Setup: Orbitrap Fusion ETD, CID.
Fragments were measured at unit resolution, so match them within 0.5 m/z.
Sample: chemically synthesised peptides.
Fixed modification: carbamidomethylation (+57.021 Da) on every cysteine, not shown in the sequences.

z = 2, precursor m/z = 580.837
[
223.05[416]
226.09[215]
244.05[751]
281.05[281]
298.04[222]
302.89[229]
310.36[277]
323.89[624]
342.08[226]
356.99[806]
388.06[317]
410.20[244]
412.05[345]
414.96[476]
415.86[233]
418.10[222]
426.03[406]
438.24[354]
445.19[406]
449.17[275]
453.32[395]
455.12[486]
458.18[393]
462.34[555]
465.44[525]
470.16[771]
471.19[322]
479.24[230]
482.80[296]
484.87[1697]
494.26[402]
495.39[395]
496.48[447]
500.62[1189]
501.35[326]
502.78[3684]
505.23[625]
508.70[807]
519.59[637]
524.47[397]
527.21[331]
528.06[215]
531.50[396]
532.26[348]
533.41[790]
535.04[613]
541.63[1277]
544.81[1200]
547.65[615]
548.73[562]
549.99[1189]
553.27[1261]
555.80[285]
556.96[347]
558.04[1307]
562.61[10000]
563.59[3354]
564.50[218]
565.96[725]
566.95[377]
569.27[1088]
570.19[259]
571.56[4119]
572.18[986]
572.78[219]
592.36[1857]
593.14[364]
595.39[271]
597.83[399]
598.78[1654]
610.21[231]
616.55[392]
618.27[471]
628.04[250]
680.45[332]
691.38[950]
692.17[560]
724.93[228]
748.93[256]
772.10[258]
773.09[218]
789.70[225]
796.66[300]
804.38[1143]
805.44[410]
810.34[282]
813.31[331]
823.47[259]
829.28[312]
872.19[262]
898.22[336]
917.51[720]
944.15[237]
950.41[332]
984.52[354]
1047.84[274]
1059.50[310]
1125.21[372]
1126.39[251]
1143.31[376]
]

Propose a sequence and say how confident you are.
NELLVFLQGK [near certain]

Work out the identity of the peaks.
571.56: precursor-H2O++ | 592.36: y5+ | 804.38: y7+ | 569.27: b5+ | 691.38: y6+ | 356.99: b3+ | 470.16: b4+ | 244.05: b2+ | 917.51: y8+ | 805.44: y7+ 13C | 445.19: y4+ | 471.19: b4+ 13C | 570.19: b5+ 13C | 226.09: b2-H2O+

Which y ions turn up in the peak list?
y4, y5, y6, y7 and y8.

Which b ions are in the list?
b2, b3, b4 and b5.